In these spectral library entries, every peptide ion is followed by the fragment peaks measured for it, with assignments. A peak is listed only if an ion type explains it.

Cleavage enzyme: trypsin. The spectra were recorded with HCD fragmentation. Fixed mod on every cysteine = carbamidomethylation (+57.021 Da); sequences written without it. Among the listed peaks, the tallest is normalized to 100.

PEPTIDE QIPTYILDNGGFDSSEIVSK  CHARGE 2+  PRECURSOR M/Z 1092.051
[171.113, 15] "int. PT-CO"
[181.098, 25] "int. PT-H2O"
[187.108, 16] "int. VS"
[199.108, 26] "int. PT"
[214.155, 100] "a2"
[224.140, 15] "b2-H2O"
[234.145, 44] "y2"
[242.150, 31] "b2"
[277.156, 11] "int. YI"
[333.215, 28] "y3"
[344.162, 36] "int. PTY-H2O"
[362.173, 60] "int. PTY"
[446.299, 14] "y4"
[475.256, 40] "int. IPTY"
[603.314, 10] "b5"
[703.367, 22] "int. PTYILD"
[749.399, 22] "y7"
[864.430, 16] "y8"
[971.476, 15] "y18(2+)"
[971.974, 20] "y18(2+) isotope"
[1068.525, 19] "y10"
[1125.544, 33] "y11"
[1239.591, 27] "y12"
[1354.616, 57] "y13"
[1467.693, 54] "y14"
[1468.696, 65] "y14 isotope"
[1580.793, 22] "y15"
[1581.787, 29] "y15 isotope"
[1941.973, 31] "y18"
Match confidence: almost certain, 99%

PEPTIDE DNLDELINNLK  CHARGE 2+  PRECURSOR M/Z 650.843
[147.113, 23] "y1"
[199.182, 13] "int. LI-CO"
[200.140, 16] "int. NL-CO"
[201.124, 20] "int. LD-CO"
[202.083, 17] "a2"
[212.067, 8] "b2-H2O"
[213.051, 11] "b2-NH3"
[227.176, 10] "int. LI"
[228.135, 19] "int. NL"
[229.120, 17] "int. LD"
[230.077, 100] "b2"
[260.197, 12] "y2"
[326.134, 9] "b3-NH3"
[342.177, 8] "int. INN"
[343.162, 19] "b3"
[374.240, 14] "y3"
[471.255, 12] "y4-NH3"
[488.282, 27] "y4"
[601.367, 30] "y5"
[714.453, 24] "y6"
[843.491, 28] "y7"
[941.498, 8] "y8-NH3"
[958.517, 35] "y8"
[1071.606, 11] "y9"
Match confidence: almost certain, 99%

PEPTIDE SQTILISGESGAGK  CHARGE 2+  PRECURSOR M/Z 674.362
[147.113, 38] "y1"
[173.130, 29] "int. IS-CO"
[187.108, 13] "y2-NH3"
[199.072, 15] "b2-NH3"
[201.124, 23] "int. IS"
[204.135, 17] "y2"
[215.140, 18] "int. TI"
[216.098, 90] "b2"
[299.135, 75] "b3-H2O"
[300.122, 17] "b3-NH3"
[315.168, 22] "y4-NH3"
[317.146, 54] "b3"
[332.194, 25] "y4"
[412.219, 32] "b4-H2O"
[419.225, 30] "y5"
[430.229, 15] "b4"
[605.289, 38] "y7"
[692.321, 92] "y8"
[805.406, 81] "y9"
[918.487, 100] "y10"
[1031.577, 28] "y11"
[1132.625, 36] "y12"
Match confidence: almost certain, 99%

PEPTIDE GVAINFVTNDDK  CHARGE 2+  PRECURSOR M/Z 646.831
[147.113, 34] "y1"
[157.097, 59] "b2"
[228.135, 100] "b3"
[299.171, 10] "int. AIN"
[361.191, 11] "int. NFV"
[377.167, 12] "y3"
[491.211, 22] "y4"
[592.257, 61] "y5"
[691.325, 52] "y6"
[838.397, 45] "y7"
[935.419, 15] "y8-NH3"
[952.439, 76] "y8"
[1136.560, 27] "y10"
Match confidence: almost certain, 99%